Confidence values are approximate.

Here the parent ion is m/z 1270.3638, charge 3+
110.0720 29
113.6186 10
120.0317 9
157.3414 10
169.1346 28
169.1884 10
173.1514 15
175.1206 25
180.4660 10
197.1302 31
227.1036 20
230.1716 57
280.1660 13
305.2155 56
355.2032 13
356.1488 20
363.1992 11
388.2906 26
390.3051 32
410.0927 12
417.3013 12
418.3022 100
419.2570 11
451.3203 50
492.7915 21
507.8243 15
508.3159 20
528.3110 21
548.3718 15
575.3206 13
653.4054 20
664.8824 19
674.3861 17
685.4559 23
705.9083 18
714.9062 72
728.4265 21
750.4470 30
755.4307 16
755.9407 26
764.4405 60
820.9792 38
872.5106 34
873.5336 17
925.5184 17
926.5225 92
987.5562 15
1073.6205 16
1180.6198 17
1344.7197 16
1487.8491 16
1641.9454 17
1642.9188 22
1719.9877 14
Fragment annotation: y1 175.1206, y5 575.3206, y6 674.3861, y8 872.5106, y9 987.5562, b3^2+ 507.8243, b7^2+ 714.9062, b8^2+ 764.4405, b9^2+ 820.9792, y7-H2O 755.4307, b7-H2O^2+ 705.9083, b8-NH3^2+ 755.9407, b10-H2O 1719.9877, b11-NH3^2+ 925.5184, whole tag 305.2155
Assignment: [TMTpro]-YNK[TMTpro]PSETVIPESVDGLQENLDVVVSLAER (90%)
Elemental formula: C155[13C]14H276N38[15N]4O56
Calculated mass: 3808.0391 Da
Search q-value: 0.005
Measured neutral mass: 3808.070 Da

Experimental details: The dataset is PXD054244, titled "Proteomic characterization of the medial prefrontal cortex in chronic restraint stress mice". Derived from Mus musculus. Sample conditions: material: medial prefrontal cortex. The sample was digested using trypsin. Source instrument: Orbitrap Fusion Lumos.